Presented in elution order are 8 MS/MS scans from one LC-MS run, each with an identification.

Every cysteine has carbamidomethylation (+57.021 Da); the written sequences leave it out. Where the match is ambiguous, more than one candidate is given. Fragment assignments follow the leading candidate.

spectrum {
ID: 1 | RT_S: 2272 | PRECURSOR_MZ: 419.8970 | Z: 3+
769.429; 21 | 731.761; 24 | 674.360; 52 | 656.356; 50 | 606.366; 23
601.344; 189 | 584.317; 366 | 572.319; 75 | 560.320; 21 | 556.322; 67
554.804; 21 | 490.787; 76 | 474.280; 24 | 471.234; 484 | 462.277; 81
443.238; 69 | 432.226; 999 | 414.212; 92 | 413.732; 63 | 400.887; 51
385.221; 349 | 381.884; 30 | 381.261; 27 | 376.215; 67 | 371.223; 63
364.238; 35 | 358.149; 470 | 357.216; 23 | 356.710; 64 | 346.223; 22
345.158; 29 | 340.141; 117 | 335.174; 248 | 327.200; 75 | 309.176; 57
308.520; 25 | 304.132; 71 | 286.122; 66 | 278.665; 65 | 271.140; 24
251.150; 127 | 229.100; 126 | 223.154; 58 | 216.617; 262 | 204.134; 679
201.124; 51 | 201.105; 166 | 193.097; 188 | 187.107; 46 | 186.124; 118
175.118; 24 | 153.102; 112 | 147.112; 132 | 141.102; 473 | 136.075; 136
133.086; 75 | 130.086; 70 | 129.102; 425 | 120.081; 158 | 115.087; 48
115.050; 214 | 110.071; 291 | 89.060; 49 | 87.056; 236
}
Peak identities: y1 +K = 147.112 | y2 +G = 204.134 | y3 +M = 335.174 | y4 +P = 432.226 | y4^2 = 216.617 | y5 +K(+114.04) = 674.360 | y9^3 = 400.887 | b3 +GYH = 358.149 | b4 +L = 471.234 | b5 +L = 584.317 | b6^2 +K(+114.04) = 413.732 | y1-H2O = 129.102 | y1-NH3 = 130.086 | y2-H2O = 186.124 | y2-NH3 = 187.107 | b3-H2O = 340.141 | a2 = 193.097 | a4 = 443.238 | a5 = 556.322 | PM-CO internal = 201.105 | HL-CO internal = 223.154 | PM internal = 229.100 | HL internal = 251.150 | PMG internal = 286.122 | YHL internal = 414.212 | Imm-H = 110.071 | Imm-Y = 136.075
Top candidate: GYHLLK(+114.04)PMGK
Posterior probability: 99%
Precursor error: -0.6 ppm
Precursor neutral mass: 1256.669 Da

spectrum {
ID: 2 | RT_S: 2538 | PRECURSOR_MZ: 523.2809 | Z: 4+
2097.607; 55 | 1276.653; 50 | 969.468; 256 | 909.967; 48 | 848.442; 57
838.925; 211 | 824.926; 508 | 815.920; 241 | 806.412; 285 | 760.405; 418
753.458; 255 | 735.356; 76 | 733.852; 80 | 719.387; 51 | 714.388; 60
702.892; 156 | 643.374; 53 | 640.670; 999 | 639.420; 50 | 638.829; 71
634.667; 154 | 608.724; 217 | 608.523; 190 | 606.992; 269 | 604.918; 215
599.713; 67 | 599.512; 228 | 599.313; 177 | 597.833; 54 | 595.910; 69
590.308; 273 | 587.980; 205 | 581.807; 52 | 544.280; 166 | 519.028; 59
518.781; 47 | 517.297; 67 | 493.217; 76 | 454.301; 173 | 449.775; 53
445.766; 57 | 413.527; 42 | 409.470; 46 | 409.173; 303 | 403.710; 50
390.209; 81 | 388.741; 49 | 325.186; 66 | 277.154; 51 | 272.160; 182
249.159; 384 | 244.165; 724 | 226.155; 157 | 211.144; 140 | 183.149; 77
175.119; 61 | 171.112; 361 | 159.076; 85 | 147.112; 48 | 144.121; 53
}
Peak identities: y1 +K = 147.112 | y2 +P = 244.165 | y4 +PL = 454.301 | y6 +GK = 639.420 | y7^2 +H = 388.741 | y9^2 +AW = 517.297 | y11^2 +K(+114.04)E = 702.892 | y12^2 +D = 760.405 | y13^2 +E = 824.926 | y14^3 +I = 587.980 | y15^2 +G = 909.967 | y15^3 = 606.992 | y16^3 +T = 640.670 | b2 +GI = 171.112 | b3 +T = 272.160 | y2-H2O = 226.155 | y13-H2O^2 = 815.920 | p-H2O^4 = 518.781 | p-NH3^4 = 519.028 | TG internal = 159.076 | PL-CO internal = 183.149 | PL internal = 211.144
Top candidate: GITGIEDK(+114.04)EAWHGKPLPK
Posterior probability: 95%
Precursor error: -0.5 ppm
Precursor neutral mass: 2089.094 Da

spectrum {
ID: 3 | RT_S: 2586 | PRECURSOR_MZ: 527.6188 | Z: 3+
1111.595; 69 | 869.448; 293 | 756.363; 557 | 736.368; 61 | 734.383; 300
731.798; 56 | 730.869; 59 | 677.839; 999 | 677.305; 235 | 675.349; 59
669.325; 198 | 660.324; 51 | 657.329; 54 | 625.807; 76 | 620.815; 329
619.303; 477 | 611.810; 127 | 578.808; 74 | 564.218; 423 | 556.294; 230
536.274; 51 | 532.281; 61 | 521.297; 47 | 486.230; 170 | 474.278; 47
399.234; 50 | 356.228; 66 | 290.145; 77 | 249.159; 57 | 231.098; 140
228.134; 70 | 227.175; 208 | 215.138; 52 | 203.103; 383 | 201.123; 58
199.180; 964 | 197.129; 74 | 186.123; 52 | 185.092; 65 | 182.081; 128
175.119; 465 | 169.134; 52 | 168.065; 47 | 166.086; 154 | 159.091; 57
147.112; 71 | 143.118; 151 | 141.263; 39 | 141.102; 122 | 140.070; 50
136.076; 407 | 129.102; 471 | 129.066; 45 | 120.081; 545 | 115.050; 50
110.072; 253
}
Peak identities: y1 +R = 175.119 | y2 +D = 290.145 | y5 +SLE = 619.303 | y6 +H = 756.363 | y7 +I = 869.448 | y8 +K(+114.04) = 1111.595 | y8^2 = 556.294 | y9^2 +E = 620.815 | y10^2 +N = 677.839 | y11^2 +L = 734.383 | b2 +LL = 227.175 | y9-H2O^2 = 611.810 | y10-NH3^2 = 669.325 | a2 = 199.180 | SL internal = 201.123 | LN internal = 228.134 | K(+114.04)I internal = 356.228 | NEK(+114.04) internal = 486.230 | Imm-H = 110.072
Top candidate: LLNEK(+114.04)IHSLEDR
Posterior probability: 99%
Precursor error: +1.7 ppm
Precursor neutral mass: 1579.835 Da

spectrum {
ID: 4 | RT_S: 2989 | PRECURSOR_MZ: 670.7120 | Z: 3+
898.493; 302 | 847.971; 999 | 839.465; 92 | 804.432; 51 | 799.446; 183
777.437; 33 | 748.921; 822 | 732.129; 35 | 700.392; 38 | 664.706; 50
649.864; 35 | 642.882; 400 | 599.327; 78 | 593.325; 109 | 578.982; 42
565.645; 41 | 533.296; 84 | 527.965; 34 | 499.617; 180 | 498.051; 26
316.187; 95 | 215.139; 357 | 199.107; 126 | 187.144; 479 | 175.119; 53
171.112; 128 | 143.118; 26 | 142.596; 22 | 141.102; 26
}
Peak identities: y1 +R = 175.119 | y10^2 = 642.882 | y11^2 +D = 700.392 | y12^2 +P = 748.921 | y13^2 +T = 799.446 | y14^2 +P = 847.971 | y15^2 +T = 898.493 | b2 +TL = 215.139 | b3 +T = 316.187 | y14-NH3^2 = 839.465 | b6-H2O = 593.325 | a2 = 187.144 | p-H2O^3 = 664.706 | TP-CO internal = 171.112 | TP internal = 199.107
Top candidate: TLTPTPDGK(+114.04)TMLRPVLR
Posterior probability: 90%
Precursor error: +2.5 ppm
Precursor neutral mass: 2009.114 Da

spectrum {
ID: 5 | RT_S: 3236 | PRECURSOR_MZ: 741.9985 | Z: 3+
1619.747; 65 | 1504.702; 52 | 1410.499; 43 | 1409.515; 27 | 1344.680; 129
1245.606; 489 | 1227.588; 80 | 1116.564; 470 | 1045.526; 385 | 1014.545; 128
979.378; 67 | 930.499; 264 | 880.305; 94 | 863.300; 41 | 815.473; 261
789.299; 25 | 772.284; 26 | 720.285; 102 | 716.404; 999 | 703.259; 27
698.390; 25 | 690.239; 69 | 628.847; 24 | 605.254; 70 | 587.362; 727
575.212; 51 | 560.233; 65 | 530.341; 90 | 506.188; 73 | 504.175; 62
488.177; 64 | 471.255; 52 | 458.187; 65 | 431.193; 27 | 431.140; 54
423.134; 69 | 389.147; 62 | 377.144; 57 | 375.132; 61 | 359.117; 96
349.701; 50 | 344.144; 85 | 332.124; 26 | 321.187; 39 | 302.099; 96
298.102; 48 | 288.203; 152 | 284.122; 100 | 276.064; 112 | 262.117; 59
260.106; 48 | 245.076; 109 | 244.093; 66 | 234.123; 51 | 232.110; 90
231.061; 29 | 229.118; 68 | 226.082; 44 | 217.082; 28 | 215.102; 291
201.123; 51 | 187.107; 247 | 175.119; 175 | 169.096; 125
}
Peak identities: y1 +R = 175.119 | y2 +I = 288.203 | y3 +K(+114.04) = 530.341 | y4 +G = 587.362 | y5 +E = 716.404 | y6 +V = 815.473 | y7 +D = 930.499 | y8 +D = 1045.526 | y9 +A = 1116.564 | y10 +E = 1245.606 | y11 +V = 1344.680 | y12 +C = 1504.702 | b2 +VD = 215.102 | b3 +E = 344.144 | b4 +N = 458.187 | b5 +F = 605.254 | b6 +D = 720.285 | b7 +C = 880.305 | b8 +V = 979.378 | b12 = 1409.515 | y5-H2O = 698.390 | y5-H2O^2 = 349.701 | y10-H2O = 1227.588 | b6-NH3 = 703.259 | a2 = 187.107 | VE-CO internal = 201.123 | DE-CO internal = 217.082 | EN-H2O internal = 226.082 | VE internal = 229.118 | DD internal = 231.061 | CV-CO internal = 232.110 | NF-CO internal = 234.123 | EN internal = 244.093 | DE internal = 245.076 | CV internal = 260.106 | NF internal = 262.117 | DC internal = 276.064 | ADD internal = 302.099 | DEN internal = 359.117 | DCV internal = 375.132 | NFD internal = 377.144 | CVE internal = 389.147 | FDC internal = 423.134 | EADD internal = 431.140 | DCVE internal = 504.175 | DENF internal = 506.188
Top candidate: VDENFDCVEADDVEGK(+114.04)IR
Posterior probability: 99%
Precursor error: -0.6 ppm
Precursor neutral mass: 2222.974 Da

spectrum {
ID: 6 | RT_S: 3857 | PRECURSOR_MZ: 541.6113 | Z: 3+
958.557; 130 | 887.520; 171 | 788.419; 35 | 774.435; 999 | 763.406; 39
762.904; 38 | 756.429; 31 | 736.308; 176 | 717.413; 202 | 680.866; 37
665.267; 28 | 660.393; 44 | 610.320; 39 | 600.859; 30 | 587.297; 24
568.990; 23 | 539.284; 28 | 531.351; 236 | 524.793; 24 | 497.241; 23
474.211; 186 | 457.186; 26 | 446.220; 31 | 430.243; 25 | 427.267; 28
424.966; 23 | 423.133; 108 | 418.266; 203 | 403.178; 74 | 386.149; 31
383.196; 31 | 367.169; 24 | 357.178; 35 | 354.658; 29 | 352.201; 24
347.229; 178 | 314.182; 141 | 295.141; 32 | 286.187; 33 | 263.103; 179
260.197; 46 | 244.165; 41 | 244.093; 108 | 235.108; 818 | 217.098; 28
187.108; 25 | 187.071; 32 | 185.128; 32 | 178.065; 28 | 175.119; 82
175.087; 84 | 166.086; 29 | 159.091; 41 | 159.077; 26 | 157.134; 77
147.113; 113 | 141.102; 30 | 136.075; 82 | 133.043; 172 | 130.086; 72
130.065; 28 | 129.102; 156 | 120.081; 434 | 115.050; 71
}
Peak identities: y1 +K = 147.113 | y2 +I = 260.197 | y3 +S = 347.229 | y4 +A = 418.266 | y5 +L = 531.351 | y6 +E = 660.393 | y7 +G = 717.413 | y8 +G = 774.435 | y9 +I = 887.520 | y10 +A = 958.557 | y12^2 +CK(+114.04) = 680.866 | b2 +DF = 263.103 | b3 +C = 423.133 | b4 +K(+114.04) = 665.267 | b5 +A = 736.308 | y1-H2O = 129.102 | y1-NH3 = 130.086 | y8-H2O = 756.429 | a2 = 235.108 | GG internal = 115.050 | AI-CO internal = 157.134 | AS internal = 159.077 | AI internal = 185.128 | GE internal = 187.071 | GGE internal = 244.093 | K(+114.04)A-CO internal = 286.187 | K(+114.04)A internal = 314.182 | IGGE internal = 357.178 | CK(+114.04) internal = 403.178 | K(+114.04)AI internal = 427.267 | CK(+114.04)A internal = 474.211 | CK(+114.04)AI internal = 587.297 | Imm-F = 120.081 | Imm-C(cam) = 133.043
Top candidate: DFCK(+114.04)AIGGELASIK
Posterior probability: 99%
Precursor error: -0.8 ppm
Precursor neutral mass: 1621.812 Da

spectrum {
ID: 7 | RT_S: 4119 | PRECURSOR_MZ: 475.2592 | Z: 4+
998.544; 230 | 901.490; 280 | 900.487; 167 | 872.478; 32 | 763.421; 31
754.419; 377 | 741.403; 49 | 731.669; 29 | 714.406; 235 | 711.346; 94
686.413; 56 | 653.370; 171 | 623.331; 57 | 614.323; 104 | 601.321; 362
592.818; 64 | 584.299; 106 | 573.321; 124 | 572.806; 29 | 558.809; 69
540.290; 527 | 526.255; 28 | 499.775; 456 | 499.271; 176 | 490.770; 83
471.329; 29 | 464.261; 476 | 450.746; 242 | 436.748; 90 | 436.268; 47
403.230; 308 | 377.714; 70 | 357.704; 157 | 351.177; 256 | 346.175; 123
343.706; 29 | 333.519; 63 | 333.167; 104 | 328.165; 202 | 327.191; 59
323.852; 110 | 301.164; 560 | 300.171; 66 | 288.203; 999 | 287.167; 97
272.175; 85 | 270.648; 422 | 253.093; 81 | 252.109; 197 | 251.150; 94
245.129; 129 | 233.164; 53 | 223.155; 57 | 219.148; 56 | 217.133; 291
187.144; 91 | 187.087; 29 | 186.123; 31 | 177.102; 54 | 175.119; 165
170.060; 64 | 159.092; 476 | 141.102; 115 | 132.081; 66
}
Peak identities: y1 +R = 175.119 | y2 +L = 288.203 | y3 +D = 403.230 | y4 +H = 540.290 | y4^2 = 270.648 | y5 +I = 653.370 | y5^2 = 327.191 | y6 +T = 754.419 | y6^2 = 377.714 | y7 +F = 901.490 | y8 +P = 998.544 | y8^2 = 499.775 | y8^3 = 333.519 | y9^2 +W = 592.818 | b2 +HN = 252.109 | b3 +V = 351.177 | b4 +L = 464.261 | b5 +H = 601.321 | b5^2 = 301.164 | b6 +L = 714.406 | b6^2 = 357.704 | b7 +W = 900.487 | b7^2 = 450.746 | b8^2 +P = 499.271 | b9^2 +F = 572.806 | b10^2 +T = 623.331 | y8-H2O^2 = 490.770 | y14-NH3^2 = 872.478 | b3-H2O = 333.167 | b5-NH3 = 584.299 | b10-H2O^2 = 614.323 | a4 = 436.268 | a5 = 573.321 | a6 = 686.413 | PF-CO internal = 217.133 | LH-CO internal = 223.155 | PF internal = 245.129 | LH internal = 251.150 | HD internal = 253.093 | LW-CO internal = 272.175 | LW internal = 300.171 | PFT-H2O internal = 328.165 | PFT internal = 346.175 | PFTIHD internal = 711.346 | Imm-W = 159.092
Top candidate: HNVLHLWPFTIHDLR
Posterior probability: 99%
Precursor error: -1.8 ppm
Precursor neutral mass: 1897.008 Da

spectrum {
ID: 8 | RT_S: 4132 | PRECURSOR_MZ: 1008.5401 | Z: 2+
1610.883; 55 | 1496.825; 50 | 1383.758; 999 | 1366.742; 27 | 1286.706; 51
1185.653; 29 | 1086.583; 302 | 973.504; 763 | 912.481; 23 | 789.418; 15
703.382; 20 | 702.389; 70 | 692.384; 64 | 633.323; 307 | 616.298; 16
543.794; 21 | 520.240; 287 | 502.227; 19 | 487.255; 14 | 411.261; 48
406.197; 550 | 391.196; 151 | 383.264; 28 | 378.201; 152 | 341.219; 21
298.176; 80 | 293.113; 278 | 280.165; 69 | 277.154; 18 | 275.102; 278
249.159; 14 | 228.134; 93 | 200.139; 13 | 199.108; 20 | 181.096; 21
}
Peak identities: y5 = 702.389 | y6 +S = 789.418 | y8 +PS = 973.504 | y8^2 = 487.255 | y9 +L = 1086.583 | y9^2 = 543.794 | y10 +V = 1185.653 | y11 +T = 1286.706 | y12 +P = 1383.758 | y12^2 = 692.384 | y14 +NL = 1610.883 | b2 +(+42.01)-SY = 293.113 | b3 +I = 406.197 | b4 +N = 520.240 | b5 +L = 633.323 | y12-NH3 = 1366.742 | b2-H2O = 275.102 | b4-H2O = 502.227 | b5-NH3 = 616.298 | b8-H2O = 912.481 | a3 = 378.201 | PT-H2O internal = 181.096 | PT internal = 199.108 | IN-CO internal = 200.139 | IN internal = 228.134 | YI-CO internal = 249.159 | YI internal = 277.154 | PTV-H2O internal = 280.165 | PTV internal = 298.176 | INL internal = 341.219 | YIN internal = 391.196 | LPTV internal = 411.261
Top candidate: (+42.01)-SYINLPTVLPSSPSK(+114.04)TR
Posterior probability: 99%
Precursor error: -1.5 ppm
Precursor neutral mass: 2015.066 Da

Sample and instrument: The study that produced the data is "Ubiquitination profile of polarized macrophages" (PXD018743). The sample comes from Mus musculus. Sample conditions: material: macrophages; treatment: vehicle (PBS); extract: K-ε-GG ubiquitin remnant peptide enrichment. Proteolytic enzyme: trypsin. Fragment spectra were generated by HCD and measured on Q Exactive.